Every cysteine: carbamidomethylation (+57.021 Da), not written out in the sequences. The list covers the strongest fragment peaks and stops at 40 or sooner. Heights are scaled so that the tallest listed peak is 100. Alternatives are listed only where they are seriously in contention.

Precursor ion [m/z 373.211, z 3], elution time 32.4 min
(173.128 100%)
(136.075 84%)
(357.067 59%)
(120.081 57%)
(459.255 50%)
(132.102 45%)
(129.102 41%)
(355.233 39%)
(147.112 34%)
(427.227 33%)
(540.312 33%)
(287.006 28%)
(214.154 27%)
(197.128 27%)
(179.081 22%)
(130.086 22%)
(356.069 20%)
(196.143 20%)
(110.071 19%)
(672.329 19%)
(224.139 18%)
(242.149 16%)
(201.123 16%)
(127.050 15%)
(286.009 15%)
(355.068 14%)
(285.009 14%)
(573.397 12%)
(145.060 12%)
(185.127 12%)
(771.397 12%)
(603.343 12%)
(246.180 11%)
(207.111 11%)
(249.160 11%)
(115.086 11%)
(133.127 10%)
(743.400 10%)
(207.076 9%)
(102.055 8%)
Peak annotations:
| m/z | ion |
|---|---|
| 147.112 | y(1) |
| 246.180 | y(2) |
| 459.255 | y(8) 2+ |
| 201.123 | b(2) |
| 743.400 | b(7) |
| 129.102 | y(1)-H2O |
| 130.086 | y(1)-NH3 |
| 173.128 | a(2) |
| 102.055 | imm. E |
Possible sequences:
1. SLSGELREVK, highly likely, 90%
Formula: C47H84N14O17
Bonds covered: 4 of 9
Source protein: Cell division cycle and apoptosis regulator protein 1 (CCAR1, Q8IX12)
Residues: 1078-1087
Residues the ladder does not order: S1-L2, S3-R7

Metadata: The origin of the sample is Homo sapiens. Digestion was done with trypsin. The method of fragmentation was HCD.